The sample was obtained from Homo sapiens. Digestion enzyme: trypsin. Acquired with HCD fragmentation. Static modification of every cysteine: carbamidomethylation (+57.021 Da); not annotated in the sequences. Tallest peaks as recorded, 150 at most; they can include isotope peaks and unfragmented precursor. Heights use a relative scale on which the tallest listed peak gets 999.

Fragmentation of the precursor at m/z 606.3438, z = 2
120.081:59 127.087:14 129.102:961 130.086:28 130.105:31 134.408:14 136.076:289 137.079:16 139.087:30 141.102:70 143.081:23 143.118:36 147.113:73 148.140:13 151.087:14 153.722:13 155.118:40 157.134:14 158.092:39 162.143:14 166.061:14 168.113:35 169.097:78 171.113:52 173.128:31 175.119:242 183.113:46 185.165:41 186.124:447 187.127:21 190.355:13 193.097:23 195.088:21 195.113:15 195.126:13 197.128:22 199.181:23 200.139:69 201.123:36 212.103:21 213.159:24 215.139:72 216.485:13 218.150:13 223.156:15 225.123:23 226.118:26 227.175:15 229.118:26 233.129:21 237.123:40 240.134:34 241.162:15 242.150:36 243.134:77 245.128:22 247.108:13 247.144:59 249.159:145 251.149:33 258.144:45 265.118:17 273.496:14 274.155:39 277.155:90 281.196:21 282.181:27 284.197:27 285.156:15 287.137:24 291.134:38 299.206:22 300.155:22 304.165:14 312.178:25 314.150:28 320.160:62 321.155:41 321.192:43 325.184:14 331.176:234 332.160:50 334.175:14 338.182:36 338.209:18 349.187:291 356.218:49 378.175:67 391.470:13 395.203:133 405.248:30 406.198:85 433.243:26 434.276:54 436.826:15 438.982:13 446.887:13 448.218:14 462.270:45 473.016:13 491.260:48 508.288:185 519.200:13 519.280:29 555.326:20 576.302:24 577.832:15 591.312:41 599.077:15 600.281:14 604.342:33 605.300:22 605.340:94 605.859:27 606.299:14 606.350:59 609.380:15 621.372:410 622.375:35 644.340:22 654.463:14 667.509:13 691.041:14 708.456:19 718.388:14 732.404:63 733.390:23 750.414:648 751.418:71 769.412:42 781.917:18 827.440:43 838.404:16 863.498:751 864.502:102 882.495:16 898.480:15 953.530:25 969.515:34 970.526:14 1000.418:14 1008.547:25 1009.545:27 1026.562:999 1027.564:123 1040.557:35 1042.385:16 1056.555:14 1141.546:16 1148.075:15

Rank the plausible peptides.
1) GKYLELLGYR, confident

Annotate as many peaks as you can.
m/z 175.119: y1+
m/z 338.182: y2+
m/z 395.203: y3+
m/z 508.288: y4+
m/z 621.372: y5+
m/z 750.414: y6+
m/z 863.498: y7+
m/z 1026.562: y8+
m/z 577.832: y9++
m/z 186.124: b2+
m/z 349.187: b3+
m/z 462.270: b4+
m/z 591.312: b5+
m/z 158.092: y1-NH3+
m/z 321.155: y2-NH3+
m/z 378.175: y3-NH3+
m/z 491.260: y4-NH3+
m/z 604.342: y5-NH3+
m/z 732.404: y6-H2O+
m/z 733.390: y6-NH3+
m/z 1008.547: y8-H2O+
m/z 168.113: b2-H2O+
m/z 169.097: b2-NH3+
m/z 331.176: b3-H2O+
m/z 332.160: b3-NH3+
m/z 321.192: a3+
m/z 434.276: a4+
m/z 143.118: int. LG-CO
m/z 171.113: int. LG
m/z 199.181: int. LL-CO
m/z 215.139: int. LE-CO
m/z 225.123: int. LE-H2O
m/z 227.175: int. LL
m/z 243.134: int. LE
m/z 249.159: int. YL-CO
m/z 277.155: int. YL
m/z 284.197: int. LLG
m/z 334.175: int. LGY
m/z 338.209: int. LEL-H2O
m/z 356.218: int. LEL
m/z 405.248: int. KYL
m/z 406.198: int. YLE
m/z 519.280: int. YLEL
m/z 136.076: immonium Y
m/z 137.079: immonium Y isotope
m/z 187.127: b2+ isotope
m/z 622.375: y5+ isotope
m/z 751.418: y6+ isotope
m/z 864.502: y7+ isotope
m/z 1009.545: y8-H2O+ isotope
m/z 1027.564: y8+ isotope

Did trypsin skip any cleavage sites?
Cleavage did not occur after K2; the total is 1.